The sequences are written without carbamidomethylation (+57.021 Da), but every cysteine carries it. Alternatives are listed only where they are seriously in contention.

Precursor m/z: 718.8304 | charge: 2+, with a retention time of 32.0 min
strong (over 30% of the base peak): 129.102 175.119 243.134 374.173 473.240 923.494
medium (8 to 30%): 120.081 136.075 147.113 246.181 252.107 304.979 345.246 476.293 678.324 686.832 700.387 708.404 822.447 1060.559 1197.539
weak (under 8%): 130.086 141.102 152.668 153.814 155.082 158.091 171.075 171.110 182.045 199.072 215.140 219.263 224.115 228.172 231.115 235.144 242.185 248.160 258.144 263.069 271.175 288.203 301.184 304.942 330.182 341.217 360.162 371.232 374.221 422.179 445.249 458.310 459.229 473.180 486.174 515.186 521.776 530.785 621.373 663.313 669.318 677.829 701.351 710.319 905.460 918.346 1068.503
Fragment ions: 175.119 (y(1)+ +R), 288.203 (y(2)+ +I), 458.310 (y(4)+ +GI), 621.373 (y(5)+ +Y), 708.404 (y(6)+ +S), 822.447 (y(7)+ +N), 923.494 (y(8)+ +T), 1060.559 (y(9)+ +H), 530.785 (y(9)++), 263.069 (b(2)+ +DM[+15.9949]), 158.091 (y(1)-NH3+), 271.175 (y(2)-NH3+), 521.776 (y(9)-H2O++), 199.072 (b(2)-CH4SO+), 686.832 (p-CH4SO++), 710.319 (p-NH3++), 136.075 (Y immonium)
Putative IDs:
- DM[+15.9949]NHTNSYGIIR 0.99
PTMs: oxidation on M2 | Monoisotopic mass: 1435.6514 Da | Mass error: -3.6 ppm | Cleavages seen: 9 of 11 | Taxon: Mus musculus | Neutral mass: 1435.646 Da | Residues the ladder does not order: D1-M2, G9-I10

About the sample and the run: Taxon: Mus musculus. Sample details: material: male germ cells; fraction: fraction 2. The protein sample was treated with trypsin for digestion. Instrument used: Q Exactive HF. Fragmentation used: HCD.